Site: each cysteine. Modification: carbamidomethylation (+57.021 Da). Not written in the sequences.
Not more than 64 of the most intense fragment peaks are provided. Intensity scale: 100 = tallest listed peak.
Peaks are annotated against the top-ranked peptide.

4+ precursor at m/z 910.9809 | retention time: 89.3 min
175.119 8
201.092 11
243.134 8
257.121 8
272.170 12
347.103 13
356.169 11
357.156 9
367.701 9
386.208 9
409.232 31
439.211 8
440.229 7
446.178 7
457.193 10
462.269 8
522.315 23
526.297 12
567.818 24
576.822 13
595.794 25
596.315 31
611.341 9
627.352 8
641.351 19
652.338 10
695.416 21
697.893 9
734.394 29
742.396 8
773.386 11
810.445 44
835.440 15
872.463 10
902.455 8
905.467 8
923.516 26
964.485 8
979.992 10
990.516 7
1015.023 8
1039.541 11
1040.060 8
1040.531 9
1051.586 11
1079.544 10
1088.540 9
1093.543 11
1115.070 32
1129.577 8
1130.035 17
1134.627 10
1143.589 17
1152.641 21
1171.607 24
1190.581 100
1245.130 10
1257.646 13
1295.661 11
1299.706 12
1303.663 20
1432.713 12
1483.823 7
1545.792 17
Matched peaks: 175.119 = y1; 409.232 = y3; 522.315 = y4; 734.394 = y6; 367.701 = y6^2; 835.440 = y7; 964.485 = y8; 1093.543 = y9; 1190.581 = y10; 595.794 = y10^2; 1303.663 = y11; 652.338 = y11^2; 1432.713 = y12; 1545.792 = y13; 1015.023 = y17^2; 1079.544 = y18^2; 1115.070 = y19^2; 1171.607 = y20^2; 1245.130 = y21^2; 1295.661 = y22^2; 386.208 = b3; 695.416 = b6; 810.445 = b7; 923.516 = b8; 462.269 = b8^2; 1051.586 = b9; 526.297 = b9^2; 1152.641 = b10; 576.822 = b10^2; 1299.706 = b11; 1483.823 = b13; 1134.627 = b10-H2O; 567.818 = b10-H2O^2; 641.351 = b11-H2O^2; 697.893 = b12-H2O^2; 990.516 = b17-NH3^2; 1039.541 = b18-H2O^2; 1040.060 = b18-NH3^2; 243.134 = int. LE; 457.193 = int. PEET
Peptide call: TRQPLVDLQTFLAEQQQVLELPEETPDLPHR
Confidence: almost certain
Runners-up: none
Matched intensity: 73% | Bonds covered: 21 of 30 | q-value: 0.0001 | Protein: PLU-1 family protein (TGME49_253750, S8F7G4) | Protein positions: 2130-2160 | Measured neutral mass: 3639.894 Da | Residues the ladder does not order: T1-Q3, P4-V6, Q15-V18, P26-D27, P29-H30

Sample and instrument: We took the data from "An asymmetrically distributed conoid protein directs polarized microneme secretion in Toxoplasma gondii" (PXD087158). organism=Toxoplasma gondii ME49. The sample: extract: streptavidin enrichment of biotinylated proteins, in-gel tryptic digest. Enzyme: trypsin.